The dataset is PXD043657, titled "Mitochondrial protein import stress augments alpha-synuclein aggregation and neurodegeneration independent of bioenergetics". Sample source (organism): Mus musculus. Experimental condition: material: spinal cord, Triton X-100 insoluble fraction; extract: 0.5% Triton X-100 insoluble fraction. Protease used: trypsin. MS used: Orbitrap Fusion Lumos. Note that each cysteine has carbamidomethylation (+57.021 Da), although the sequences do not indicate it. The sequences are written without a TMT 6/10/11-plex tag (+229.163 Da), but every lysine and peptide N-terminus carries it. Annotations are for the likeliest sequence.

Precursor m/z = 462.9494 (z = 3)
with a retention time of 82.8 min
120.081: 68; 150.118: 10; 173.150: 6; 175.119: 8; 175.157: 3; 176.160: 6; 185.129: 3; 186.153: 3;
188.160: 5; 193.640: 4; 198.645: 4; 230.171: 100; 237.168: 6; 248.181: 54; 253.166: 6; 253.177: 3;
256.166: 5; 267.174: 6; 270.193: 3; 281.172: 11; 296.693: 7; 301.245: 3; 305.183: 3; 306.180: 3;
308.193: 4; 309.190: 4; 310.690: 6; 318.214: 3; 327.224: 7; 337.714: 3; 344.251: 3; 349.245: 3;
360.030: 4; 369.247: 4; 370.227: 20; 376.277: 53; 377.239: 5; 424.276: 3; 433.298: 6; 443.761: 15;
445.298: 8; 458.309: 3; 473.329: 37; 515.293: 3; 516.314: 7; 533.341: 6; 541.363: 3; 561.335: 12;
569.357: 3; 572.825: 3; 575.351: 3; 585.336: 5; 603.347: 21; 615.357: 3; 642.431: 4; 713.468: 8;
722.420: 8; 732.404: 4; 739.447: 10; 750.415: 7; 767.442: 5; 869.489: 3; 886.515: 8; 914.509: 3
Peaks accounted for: y1 +K = 376.277; y2 +P = 473.329; y2^2+ = 237.168; b1^2+ +R = 193.640; b2 +F = 533.341; b2^2+ = 267.174; b3^2+ +S = 310.690; b4 +F = 767.442; b5 +F = 914.509; b2-NH3 = 516.314; b3-NH3 = 603.347; b4-NH3 = 750.415; a4 = 739.447; a5 = 886.515; imm. F = 120.081; tag ion = 230.171
Suggested sequence: RFSFFPK - 99%
Monoisotopic mass: 1385.8225 Da
Error: +2.8 ppm
Intensity explained: 53%
Bonds covered: 6 of 6
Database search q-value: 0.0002
Protein match: Spectrin beta chain (Sptb, Q3UGX2)
Location: 2321-2327
Protein's organism: Mus musculus
Order not shown by the fragments: none